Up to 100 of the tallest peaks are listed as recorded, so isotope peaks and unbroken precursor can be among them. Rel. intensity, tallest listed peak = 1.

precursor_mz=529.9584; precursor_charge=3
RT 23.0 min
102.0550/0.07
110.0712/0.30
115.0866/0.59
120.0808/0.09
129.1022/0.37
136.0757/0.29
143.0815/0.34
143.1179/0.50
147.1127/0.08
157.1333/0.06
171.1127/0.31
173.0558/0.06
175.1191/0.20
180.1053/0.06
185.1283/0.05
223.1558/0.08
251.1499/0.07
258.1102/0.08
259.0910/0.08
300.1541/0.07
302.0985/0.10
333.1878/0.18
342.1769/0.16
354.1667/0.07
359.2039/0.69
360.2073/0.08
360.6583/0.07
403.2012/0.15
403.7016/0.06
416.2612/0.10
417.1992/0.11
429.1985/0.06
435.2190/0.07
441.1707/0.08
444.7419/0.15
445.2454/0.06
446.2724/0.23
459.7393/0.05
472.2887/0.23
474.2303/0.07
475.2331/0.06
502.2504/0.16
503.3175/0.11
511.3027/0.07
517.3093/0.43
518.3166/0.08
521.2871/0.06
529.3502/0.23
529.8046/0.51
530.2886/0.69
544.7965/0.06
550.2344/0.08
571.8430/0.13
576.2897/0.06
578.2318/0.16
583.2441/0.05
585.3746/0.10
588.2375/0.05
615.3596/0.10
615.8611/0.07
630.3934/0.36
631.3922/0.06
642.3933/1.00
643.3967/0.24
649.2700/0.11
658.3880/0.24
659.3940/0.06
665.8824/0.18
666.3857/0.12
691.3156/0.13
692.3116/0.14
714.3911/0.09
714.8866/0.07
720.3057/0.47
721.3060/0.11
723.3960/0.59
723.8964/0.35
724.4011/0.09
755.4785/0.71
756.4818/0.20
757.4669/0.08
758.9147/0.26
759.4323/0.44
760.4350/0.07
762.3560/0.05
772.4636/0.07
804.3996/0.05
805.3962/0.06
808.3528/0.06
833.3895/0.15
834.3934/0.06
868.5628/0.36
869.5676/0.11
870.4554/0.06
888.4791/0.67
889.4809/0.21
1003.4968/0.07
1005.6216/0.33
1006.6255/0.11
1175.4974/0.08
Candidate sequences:
  AADTSHHIIGLIPSR - 0.99
Calculated monoisotopic mass: 1586.8529 Da | Mass error: +0.3 ppm | Explained intensity: 57% | Organism: Akkermansia muciniphila | Precursor neutral mass: 1586.853 Da | Residues whose order the peaks leave open: P13-S14
Peak assignments: {"175.1191": "y1 +R", "359.2039": "y3 +PS", "180.1053": "y3^2+", "472.2887": "y4 +I", "585.3746": "y5 +L", "642.3933": "y6 +G", "755.4785": "y7 +I", "868.5628": "y8 +I", "1005.6216": "y9 +H", "503.3175": "y9^2+", "571.8430": "y10^2+ +H", "615.3596": "y11^2+ +S", "665.8824": "y12^2+ +T", "723.3960": "y13^2+ +D", "758.9147": "y14^2+ +A", "143.0815": "b2 +AA", "258.1102": "b3 +D", "583.2441": "b6 +TSH", "720.3057": "b7 +H", "360.6583": "b7^2+", "833.3895": "b8 +I", "417.1992": "b8^2+", "1003.4968": "b10 +IG", "502.2504": "b10^2+", "342.1769": "y3-NH3", "714.3911": "y13-H2O^2+", "115.0866": "a2", "692.3116": "a7", "805.3962": "a8", "143.1179": "internal IG-CO", "171.1127": "internal IG", "223.1558": "internal HI-CO", "251.1499": "internal HI", "441.1707": "internal DTSH", "110.0712": "imm. H", "360.2073": "y3 M+1", "615.8611": "y11^2+ M+1", "643.3967": "y6 M+1", "666.3857": "y12^2+ M+1", "714.8866": "y13-H2O^2+ M+1", "721.3060": "b7 M+1", "723.8964": "y13^2+ M+1", "724.4011": "y13^2+ M+2", "756.4818": "y7 M+1", "834.3934": "b8 M+1", "869.5676": "y8 M+1", "1006.6255": "y9 M+1"}

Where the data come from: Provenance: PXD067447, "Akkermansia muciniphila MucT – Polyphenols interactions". The sample was prepared from Akkermansia muciniphila ATCC BAA-835. The sample: strain: MucT (ATCC BAA-835); material: cells; medium: basal medium; treatment: vehicle control; time: 12 h. Peptides were produced with trypsin as the protease. Instrument and fragmentation method: Orbitrap Exploris 480, HCD.